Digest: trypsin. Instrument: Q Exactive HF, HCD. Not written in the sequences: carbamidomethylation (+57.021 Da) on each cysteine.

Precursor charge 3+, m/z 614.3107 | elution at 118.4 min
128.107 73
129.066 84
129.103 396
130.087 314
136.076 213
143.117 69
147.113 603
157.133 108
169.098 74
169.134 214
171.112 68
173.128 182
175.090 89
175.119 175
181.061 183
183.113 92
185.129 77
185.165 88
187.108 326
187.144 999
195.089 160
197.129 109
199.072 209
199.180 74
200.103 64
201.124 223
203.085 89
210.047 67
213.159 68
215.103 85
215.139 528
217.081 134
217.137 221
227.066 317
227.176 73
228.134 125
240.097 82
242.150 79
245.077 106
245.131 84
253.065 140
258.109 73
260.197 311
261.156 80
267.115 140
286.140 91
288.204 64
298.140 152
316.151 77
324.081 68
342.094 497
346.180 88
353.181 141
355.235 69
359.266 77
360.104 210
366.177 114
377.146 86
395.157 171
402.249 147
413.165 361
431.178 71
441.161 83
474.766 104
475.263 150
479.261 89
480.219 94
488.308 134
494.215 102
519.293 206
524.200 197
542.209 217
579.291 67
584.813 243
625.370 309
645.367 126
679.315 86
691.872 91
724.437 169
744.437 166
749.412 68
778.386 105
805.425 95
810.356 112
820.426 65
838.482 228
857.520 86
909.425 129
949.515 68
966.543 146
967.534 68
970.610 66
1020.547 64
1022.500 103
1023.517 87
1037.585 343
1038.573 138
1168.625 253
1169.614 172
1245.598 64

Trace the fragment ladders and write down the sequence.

The precursor ion at m/z 614.3107 carries charge 3+, so its neutral mass is 1839.910 Da.

Reading the y ions from the C-terminus, with water plus a proton (19.018) as the start:
y1 147.113: +128.095 = K
y2 260.197: +113.084 = L/I
y3 359.266: +99.069 = V
y4 488.308: +129.042 = E
y5 625.370: +137.062 = H
y6 724.437: +99.067 = V
y7 838.482: +114.045 = N
y8 966.543: +128.061 = Q
y9 1037.585: +71.042 = A
y10 1168.625: +131.040 = M
From the last y ion to the whole peptide (MH+): 672.29 = a gap (residues unknown)

b series (read from the N-terminus; start 1.007, a proton):
b2 245.077: +244.070 = a gap (could be D + E, or M(+15.99) + P, in either order)
b3 360.104: +115.027 = D

Given the precursor mass, the b ion at 360.104 and the y ion at 1168.625 break bonds that are 313.20 apart: a gap (residues unknown)

Partial sequence: <244.070>D<313.20>MAQNVHEVLK. Read L as L or I.

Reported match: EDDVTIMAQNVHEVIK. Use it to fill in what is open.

244.070 Da is ED, whose residues add up to 244.070.
313.20 Da is VTI, whose residues add up to 313.200.
Peptide mass: 1839.904 Da (calculated).

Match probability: 99%
Matched peaks: y1-H2O at 129.10; y1-NH3 at 130.09; y1 at 147.11; a2 at 217.08; b2-H2O at 227.07; b2 at 245.08; y2 at 260.20; internal-DVT-H2O at 298.14; internal-DVT at 316.15; b3-H2O at 342.09; internal-TIM at 346.18; y3 at 359.27; b3 at 360.10; internal-VHE at 366.18; internal-DDVT at 431.18; b4-H2O at 441.16; y8-H2O^2+ at 474.77; y8-NH3^2+ at 475.26; internal-HEVI at 479.26; internal-NVHE at 480.22; y4 at 488.31; y9^2+ at 519.29; b5-H2O at 542.21; y10^2+ at 584.81; y5 at 625.37; y12^2+ at 691.87; y6 at 724.44; y7 at 838.48; y8-NH3 at 949.52; y8 at 966.54; y9-NH3 at 1020.55; y9 at 1037.59; y10 at 1168.63